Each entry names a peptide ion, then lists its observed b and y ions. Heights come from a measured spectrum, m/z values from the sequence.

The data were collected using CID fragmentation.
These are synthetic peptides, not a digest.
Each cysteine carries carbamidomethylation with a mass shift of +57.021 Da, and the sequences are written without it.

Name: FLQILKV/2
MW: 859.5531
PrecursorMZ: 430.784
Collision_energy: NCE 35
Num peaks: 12
246.181 699 y(2)
261.160 80 b(2)
300.708 10 y(5) 2+
357.250 60 y(6) 2+
359.265 999 y(3)
372.244 689 b(6) 2+
389.218 80 b(3)
472.349 310 y(4)
502.302 60 b(4)
600.408 180 y(5)
615.386 210 b(5)
743.481 150 b(6)

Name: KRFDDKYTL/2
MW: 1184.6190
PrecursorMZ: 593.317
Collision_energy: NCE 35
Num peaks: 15
233.150 100 y(2)
285.203 20 b(2)
377.685 20 y(6) 2+
396.213 90 y(3)
477.246 350 b(7) 2+
524.308 140 y(4)
527.769 999 b(8) 2+
529.269 120 y(8) 2+
547.299 260 b(4)
639.335 90 y(5)
662.326 260 b(5)
790.421 200 b(6)
901.430 30 y(7)
953.484 140 b(7)
1057.531 10 y(8)

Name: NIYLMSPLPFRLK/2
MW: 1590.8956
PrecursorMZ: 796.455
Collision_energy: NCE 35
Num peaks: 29
228.134 30 b(2)
260.197 20 y(2)
391.198 390 b(3)
416.298 40 y(3)
435.782 10 y(7) 2+
479.298 20 y(8) 2+
504.282 210 b(4)
544.818 50 y(9) 2+
563.366 40 y(4)
601.360 130 y(10) 2+
635.322 210 b(5)
660.419 719 y(5)
666.860 50 b(11) 2+
682.892 490 y(11) 2+
722.354 160 b(6)
723.402 110 b(12) 2+
739.434 80 y(12) 2+
773.503 230 y(6)
819.407 30 b(7)
870.556 999 y(7)
932.491 70 b(8)
957.588 999 y(8)
1029.544 20 b(9)
1088.629 649 y(9)
1176.612 20 b(10)
1201.713 320 y(10)
1332.713 50 b(11)
1364.776 200 y(11)
1445.797 90 b(12)

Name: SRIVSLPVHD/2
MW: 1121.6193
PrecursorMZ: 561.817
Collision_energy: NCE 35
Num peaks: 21
244.140 20 b(2)
271.104 290 y(2)
272.166 30 b(5) 2+
334.174 20 y(6) 2+
357.224 10 b(3)
370.172 20 y(3)
377.235 50 b(7) 2+
426.769 20 b(8) 2+
440.250 20 y(8) 2+
456.293 60 b(4)
467.225 240 y(4)
495.298 509 b(9) 2+
518.301 50 y(9) 2+
543.325 190 b(5)
580.309 30 y(5)
656.409 360 b(6)
667.341 40 y(6)
753.462 40 b(7)
766.409 20 y(7)
852.530 999 b(8)
879.493 30 y(8)

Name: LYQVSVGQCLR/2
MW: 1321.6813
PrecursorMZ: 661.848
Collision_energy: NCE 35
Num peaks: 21
277.155 60 b(2)
288.203 30 y(2)
405.213 260 b(3)
410.211 10 y(7) 2+
448.234 150 y(3)
459.745 10 y(8) 2+
504.282 190 b(4)
523.774 250 y(9) 2+
576.292 170 y(4)
591.314 100 b(5)
605.306 50 y(10) 2+
633.314 999 y(5)
690.382 150 b(6)
732.382 280 y(6)
747.404 60 b(7)
819.414 719 y(7)
875.462 60 b(8)
918.483 320 y(8)
1035.493 30 b(9)
1046.541 110 y(9)
1148.577 80 b(10)

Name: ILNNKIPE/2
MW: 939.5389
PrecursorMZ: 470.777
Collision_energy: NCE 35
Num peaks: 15
227.175 120 b(2)
245.113 959 y(2)
300.671 80 y(5) 2+
341.218 30 b(3)
357.693 50 y(6) 2+
358.197 30 y(3)
397.250 70 b(7) 2+
414.235 40 y(7) 2+
455.261 20 b(4)
486.292 20 y(4)
583.356 110 b(5)
600.335 30 y(5)
696.440 999 b(6)
714.378 300 y(6)
827.462 20 y(7)

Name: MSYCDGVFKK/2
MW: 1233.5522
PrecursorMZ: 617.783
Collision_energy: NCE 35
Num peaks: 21
219.080 60 b(2)
275.208 70 y(2)
347.200 10 y(6) 2+
382.143 50 b(3)
422.276 180 y(3)
427.215 70 y(7) 2+
508.747 999 y(8) 2+
521.345 40 y(4)
542.174 40 b(4)
544.731 10 b(9) 2+
552.263 559 y(9) 2+
578.366 779 y(5)
657.201 290 b(5)
693.393 320 y(6)
714.222 10 b(6)
813.291 80 b(7)
853.424 529 y(7)
960.359 70 b(8)
1016.487 430 y(8)
1088.454 60 b(9)
1103.519 300 y(9)

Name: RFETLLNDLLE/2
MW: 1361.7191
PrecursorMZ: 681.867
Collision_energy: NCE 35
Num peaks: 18
261.145 80 y(2)
374.229 10 y(3)
433.219 30 b(3)
489.255 20 y(4)
495.256 70 b(8) 2+
534.267 30 b(4)
551.798 490 b(9) 2+
603.298 60 y(5)
608.340 999 b(10) 2+
647.351 80 b(5)
716.383 50 y(6)
760.435 130 b(6)
829.467 20 y(7)
874.478 60 b(7)
930.514 20 y(8)
989.505 110 b(8)
1102.589 400 b(9)
1215.673 90 b(10)

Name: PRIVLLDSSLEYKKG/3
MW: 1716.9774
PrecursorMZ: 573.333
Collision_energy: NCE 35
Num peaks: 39
204.134 79 y(2)
248.150 32 y(4) 2+
254.161 48 b(2)
290.202 48 b(5) 2+
312.671 48 y(5) 2+
332.229 127 y(3)
346.745 48 b(6) 2+
367.245 48 b(3)
369.213 111 y(6) 2+
404.258 222 b(7) 2+
412.729 111 y(7) 2+
447.774 143 b(8) 2+
456.245 428 y(8) 2+
466.314 190 b(4)
491.290 79 b(9) 2+
495.293 317 y(4)
513.759 190 y(9) 2+
547.832 999 b(10) 2+
579.398 238 b(5)
612.353 95 b(11) 2+
624.335 380 y(5)
626.843 63 y(11) 2+
676.377 32 y(12) 2+
692.482 238 b(6)
693.885 159 b(12) 2+
732.919 79 y(13) 2+
737.419 238 y(6)
757.932 79 b(13) 2+
807.509 476 b(7)
810.970 16 y(14) 2+
821.980 48 b(14) 2+
824.451 174 y(7)
894.541 79 b(8)
911.483 111 y(8)
981.573 111 b(9)
1026.510 95 y(9)
1094.657 32 b(10)
1223.699 48 b(11)
1386.763 32 b(12)

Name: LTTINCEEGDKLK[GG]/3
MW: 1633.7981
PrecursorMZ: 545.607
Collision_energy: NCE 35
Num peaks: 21
215.139 130 b(2)
261.156 130 y(1)
309.184 20 y(4) 2+
316.187 20 b(3)
337.695 50 y(5) 2+
374.240 40 y(2)
402.217 40 y(6) 2+
429.271 100 b(4)
466.738 40 y(7) 2+
502.335 160 y(3)
603.775 250 y(9) 2+
617.362 90 y(4)
631.290 20 b(11) 2+
660.317 90 y(10) 2+
674.383 320 y(5)
687.832 50 b(12) 2+
703.344 40 b(6)
710.840 999 y(11) 2+
761.364 330 y(12) 2+
803.426 120 y(6)
832.387 40 b(7)

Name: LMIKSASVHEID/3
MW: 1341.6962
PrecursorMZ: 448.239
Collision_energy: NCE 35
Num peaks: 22
134.045 20 y(1)
243.659 10 b(4) 2+
245.132 120 b(2)
247.129 10 y(2)
322.694 10 b(6) 2+
350.169 20 y(6) 2+
358.216 10 b(3)
366.210 30 b(7) 2+
415.744 170 b(8) 2+
429.204 170 y(8) 2+
484.273 40 b(9) 2+
486.311 10 b(4)
493.251 50 y(9) 2+
513.230 20 y(4)
548.795 240 b(10) 2+
549.793 999 y(10) 2+
605.337 260 b(11) 2+
612.299 20 y(5)
615.313 220 y(11) 2+
644.380 30 b(6)
699.331 20 y(6)
857.400 20 y(8)